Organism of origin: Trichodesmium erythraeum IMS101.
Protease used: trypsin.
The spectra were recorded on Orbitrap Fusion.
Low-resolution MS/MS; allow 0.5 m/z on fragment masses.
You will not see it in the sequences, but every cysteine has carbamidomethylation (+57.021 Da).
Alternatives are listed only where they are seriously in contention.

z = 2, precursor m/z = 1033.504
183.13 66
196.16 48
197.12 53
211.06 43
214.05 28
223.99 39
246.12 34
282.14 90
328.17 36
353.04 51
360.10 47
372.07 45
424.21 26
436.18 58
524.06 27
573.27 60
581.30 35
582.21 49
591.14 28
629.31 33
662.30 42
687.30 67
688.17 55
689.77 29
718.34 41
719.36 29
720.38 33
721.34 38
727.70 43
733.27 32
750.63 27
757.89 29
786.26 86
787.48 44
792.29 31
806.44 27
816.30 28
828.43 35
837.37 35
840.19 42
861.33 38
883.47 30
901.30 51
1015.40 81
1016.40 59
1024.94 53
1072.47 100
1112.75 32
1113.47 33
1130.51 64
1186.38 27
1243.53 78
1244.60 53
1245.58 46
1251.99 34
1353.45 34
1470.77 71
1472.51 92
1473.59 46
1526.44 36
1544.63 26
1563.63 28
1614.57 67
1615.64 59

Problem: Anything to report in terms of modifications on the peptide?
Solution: No reportable modification.

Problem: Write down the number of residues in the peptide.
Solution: Residues: 20.

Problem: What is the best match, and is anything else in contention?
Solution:
1. QIPIAANDNGGNDVNNVNAR (prob. 99%)

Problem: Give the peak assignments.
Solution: y10 1072.47, y14 1472.51, y7 786.26, y9 1015.40, y12 1243.53, y16 1614.57, y6 687.30, y5 573.27, y9 13C 1016.40, y16 13C 1615.64, y12 13C 1244.60, y8 901.30, y3 360.10, y14 13C 1473.59, b2-H2O 223.99, y2 246.12, y8-H2O 883.47, a2 214.05, b8-NH3 806.44, a4 424.21

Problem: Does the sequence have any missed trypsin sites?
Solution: No.

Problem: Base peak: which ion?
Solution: What appears at m/z 1072.47 is y10, namely the last 10 residues (GNDVNNVNAR), charge 1+.